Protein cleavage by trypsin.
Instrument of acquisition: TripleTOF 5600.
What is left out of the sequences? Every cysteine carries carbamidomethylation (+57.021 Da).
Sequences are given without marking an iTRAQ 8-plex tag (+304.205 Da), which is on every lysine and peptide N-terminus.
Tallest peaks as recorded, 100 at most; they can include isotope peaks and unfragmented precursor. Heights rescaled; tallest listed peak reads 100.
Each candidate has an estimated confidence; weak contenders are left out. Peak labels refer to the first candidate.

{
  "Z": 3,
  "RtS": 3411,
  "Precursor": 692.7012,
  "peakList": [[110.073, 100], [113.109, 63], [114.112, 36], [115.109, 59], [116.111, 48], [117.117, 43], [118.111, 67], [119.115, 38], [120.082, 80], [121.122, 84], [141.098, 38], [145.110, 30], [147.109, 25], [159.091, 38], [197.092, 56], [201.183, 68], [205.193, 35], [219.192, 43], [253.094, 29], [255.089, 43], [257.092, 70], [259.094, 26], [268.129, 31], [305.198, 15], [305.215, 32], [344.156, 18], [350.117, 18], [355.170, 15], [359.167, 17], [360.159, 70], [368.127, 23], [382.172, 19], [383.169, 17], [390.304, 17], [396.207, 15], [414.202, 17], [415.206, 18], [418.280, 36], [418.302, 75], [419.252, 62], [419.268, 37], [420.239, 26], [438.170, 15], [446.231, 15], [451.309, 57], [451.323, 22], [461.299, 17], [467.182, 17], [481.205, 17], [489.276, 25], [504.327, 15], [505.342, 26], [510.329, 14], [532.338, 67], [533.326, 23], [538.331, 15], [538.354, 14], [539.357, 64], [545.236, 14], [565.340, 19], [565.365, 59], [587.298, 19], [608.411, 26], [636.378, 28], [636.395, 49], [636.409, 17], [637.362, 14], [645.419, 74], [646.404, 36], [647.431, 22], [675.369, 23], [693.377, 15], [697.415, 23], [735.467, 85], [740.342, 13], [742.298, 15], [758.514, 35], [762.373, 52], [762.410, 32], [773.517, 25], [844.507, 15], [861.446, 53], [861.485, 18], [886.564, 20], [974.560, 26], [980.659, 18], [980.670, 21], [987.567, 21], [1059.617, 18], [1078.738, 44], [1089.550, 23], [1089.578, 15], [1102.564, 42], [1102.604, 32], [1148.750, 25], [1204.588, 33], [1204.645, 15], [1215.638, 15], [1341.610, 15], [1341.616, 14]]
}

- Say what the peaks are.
  489.28 is y4, 675.37 is y5, 861.45 is y7, 974.56 is y8, 1089.58 is y9, 1204.59 is y10, 418.30 is b1, 565.37 is b2, 636.41 is b3, 735.47 is b4, 987.57 is b6, 1102.56 is b7, 359.17 is y3-NH3, 390.30 is a1, 608.41 is a3, 481.21 is internal HDDI, 110.07 is immonium H, 159.09 is immonium W, 305.22 is cleaved tag, 113.11 is reporter ion, 114.11 is reporter ion, 115.11 is reporter ion, 116.11 is reporter ion, 117.12 is reporter ion, 118.11 is reporter ion, 119.12 is reporter ion, 121.12 is reporter ion

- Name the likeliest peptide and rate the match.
  * IFAVHDDIVSWLNSR, probability 99%